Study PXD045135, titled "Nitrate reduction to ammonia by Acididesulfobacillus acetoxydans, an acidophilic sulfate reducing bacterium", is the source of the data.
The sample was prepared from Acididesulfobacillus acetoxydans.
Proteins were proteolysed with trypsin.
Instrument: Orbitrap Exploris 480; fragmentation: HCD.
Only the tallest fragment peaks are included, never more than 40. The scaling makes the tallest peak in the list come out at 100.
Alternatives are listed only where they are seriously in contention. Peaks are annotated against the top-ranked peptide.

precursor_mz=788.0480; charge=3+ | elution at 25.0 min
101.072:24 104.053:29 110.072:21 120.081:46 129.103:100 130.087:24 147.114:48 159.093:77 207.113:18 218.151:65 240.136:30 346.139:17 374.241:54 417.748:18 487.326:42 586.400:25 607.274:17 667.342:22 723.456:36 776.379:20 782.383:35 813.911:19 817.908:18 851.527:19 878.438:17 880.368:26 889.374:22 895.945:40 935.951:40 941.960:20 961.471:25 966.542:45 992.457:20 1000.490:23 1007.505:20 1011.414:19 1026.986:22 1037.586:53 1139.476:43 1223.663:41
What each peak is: 147.114 -> y1, 218.151 -> y2, 374.241 -> y4, 487.326 -> y5, 586.400 -> y6, 723.456 -> y7, 966.542 -> y9, 1037.586 -> y10, 1223.663 -> y11, 813.911 -> y15 2+, 878.438 -> y16 2+, 935.951 -> y17 2+, 607.274 -> b5, 880.368 -> b8, 1011.414 -> b9, 1139.476 -> b10, 129.103 -> y1-H2O, 130.087 -> y1-NH3, 417.748 -> y8-NH3 2+, 346.139 -> b3-H2O, 207.113 -> a2, 101.072 -> imm(Q), 104.053 -> imm(M), 110.072 -> imm(H), 120.081 -> imm(F), 159.093 -> imm(W)
What it could be:
* FSEKN[Deamidated]ESGMQWADQHVIGVAK [0.99]
Calculated monoisotopic mass: 2361.1059 Da | Precursor error: +6.9 ppm | Explained intensity: 74% | Protein match: Ferritin- like diiron domain protein (DEACI_0288, A0A8S0WDX7) | Position in protein: 32-52